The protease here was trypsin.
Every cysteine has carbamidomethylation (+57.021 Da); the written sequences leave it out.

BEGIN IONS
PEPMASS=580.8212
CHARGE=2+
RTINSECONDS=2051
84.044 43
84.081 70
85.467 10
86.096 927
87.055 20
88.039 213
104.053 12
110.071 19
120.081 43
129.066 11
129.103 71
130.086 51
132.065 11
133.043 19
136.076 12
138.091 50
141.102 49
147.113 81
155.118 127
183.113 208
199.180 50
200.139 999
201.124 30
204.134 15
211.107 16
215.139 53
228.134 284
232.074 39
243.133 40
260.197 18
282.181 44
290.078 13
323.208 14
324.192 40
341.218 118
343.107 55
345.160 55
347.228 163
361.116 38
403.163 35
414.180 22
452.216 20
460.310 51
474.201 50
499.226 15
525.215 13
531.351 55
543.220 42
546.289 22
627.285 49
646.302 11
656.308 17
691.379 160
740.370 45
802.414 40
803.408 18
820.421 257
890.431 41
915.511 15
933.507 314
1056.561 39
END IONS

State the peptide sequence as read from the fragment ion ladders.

The precursor, m/z 580.8212 with charge state 2+, has neutral mass 1159.628 Da.

y ladder, read from the C-terminal end, beginning with water plus a proton (19.018):
y1 147.113: +128.095 = K
y2 260.197: +113.084 = L/I
y3 347.228: +87.031 = S
y4 460.310: +113.082 = L/I
y5 531.351: +71.041 = A
y6 691.379: +160.028 = C(+57.02)
y7 820.421: +129.042 = E
y8 933.507: +113.086 = L/I
The whole peptide (MH+) lies 227.13 above the last y ion, matching possibly A + R, or L/I + N, or Q + V

b ions read from the N-terminal end; the starting point is a proton (1.007):
b2 228.134: +227.127 = possibly A + R, or L/I + N, or Q + V
b3 341.218: +113.084 = L/I

So far the sequence reads <227.127>LECALSLK, with masses in place of the unread parts. Any L could be I.

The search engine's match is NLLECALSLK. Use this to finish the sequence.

227.127: NL, 227.127 by calculation
The peptide's calculated mass is 1159.627 Da.

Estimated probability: 99%
Ion assignments: immonium E-18 = 84.044, immonium K-17 = 84.081, immonium L/I = 86.096, a1 = 87.055, y1-18 = 129.103, y1-17 = 130.086, immonium C(cam) = 133.043, y1 = 147.113, int LS-18 = 183.113, a2 = 200.139, int LS = 201.124, b2-17 = 211.107, int LE-28 = 215.139, b2 = 228.134, int CA = 232.074, int LE = 243.133, y2 = 260.197, int EC = 290.078, b3-18 = 323.208, b3-17 = 324.192, b3 = 341.218, int ECA-18 = 343.107, int CAL = 345.160, y3 = 347.228, int ECA = 361.116, int LEC = 403.163, y4 = 460.310, int LECA = 474.201, y5 = 531.351, y6 = 691.379, y7-18 = 802.414, y7 = 820.421, y8 = 933.507